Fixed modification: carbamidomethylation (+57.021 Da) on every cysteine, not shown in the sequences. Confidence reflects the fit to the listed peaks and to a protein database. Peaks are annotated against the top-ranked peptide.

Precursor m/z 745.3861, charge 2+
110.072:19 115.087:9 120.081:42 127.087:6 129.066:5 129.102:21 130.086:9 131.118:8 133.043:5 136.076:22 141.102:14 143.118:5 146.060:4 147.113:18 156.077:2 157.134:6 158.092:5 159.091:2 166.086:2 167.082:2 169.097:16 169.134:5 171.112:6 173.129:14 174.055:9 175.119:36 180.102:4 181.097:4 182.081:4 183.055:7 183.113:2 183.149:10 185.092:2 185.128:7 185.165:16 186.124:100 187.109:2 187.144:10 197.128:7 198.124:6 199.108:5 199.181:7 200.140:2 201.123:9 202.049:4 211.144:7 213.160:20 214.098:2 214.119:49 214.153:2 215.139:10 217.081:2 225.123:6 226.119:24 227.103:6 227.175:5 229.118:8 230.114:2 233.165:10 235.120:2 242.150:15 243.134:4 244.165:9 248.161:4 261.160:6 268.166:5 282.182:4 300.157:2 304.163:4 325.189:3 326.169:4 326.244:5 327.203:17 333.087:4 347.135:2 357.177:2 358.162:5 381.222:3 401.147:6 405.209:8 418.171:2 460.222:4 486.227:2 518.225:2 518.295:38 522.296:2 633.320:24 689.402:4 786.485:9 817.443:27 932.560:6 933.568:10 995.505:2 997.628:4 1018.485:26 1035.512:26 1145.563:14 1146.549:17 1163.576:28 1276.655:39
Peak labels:
157.134 internal AI-CO
158.092 y1-NH3
159.091 Imm-W
175.119 y1
185.128 internal AI
185.165 internal VL-CO
186.124 a2
187.144 internal LT-CO
197.128 internal LT-H2O
201.123 internal ID-CO
213.160 internal VL
214.119 b2
214.153 internal LQ-CO
215.139 internal LT
229.118 internal ID
242.150 internal LQ
300.157 internal AID
304.163 y2
327.203 b3
347.135 internal QW(diox)
405.209 y3
418.171 internal QW(diox)A
460.222 internal LQW(diox)
518.225 internal W(diox)AID
518.295 y4
633.320 y5
817.443 y7
1018.485 y8-NH3
1035.512 y8
1145.563 y9-H2O
1146.549 y9-NH3
1163.576 y9
1276.655 y10
Leading candidate: NVLQW(diox)AIDLTER
Assignment confidence: 0.90
Formula: C65H104N18O22; Explained intensity: 56%; Bond coverage: 9 of 11; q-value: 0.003; Observed mass: 1488.758 Da

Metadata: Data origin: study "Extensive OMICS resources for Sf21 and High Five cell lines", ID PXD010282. Organisms in this study: Spodoptera frugiperda and Trichoplusia ni. Experimental condition: strain: Sf21; material: cells; extract: tryptic peptides, high pH reversed-phase prefractionated; method: MaxQuant Andromeda peak list, HCD FTMS. Protease used: trypsin. These are deconvoluted peaks, so an ion of higher charge, the precursor included, can appear at its 1+ m/z.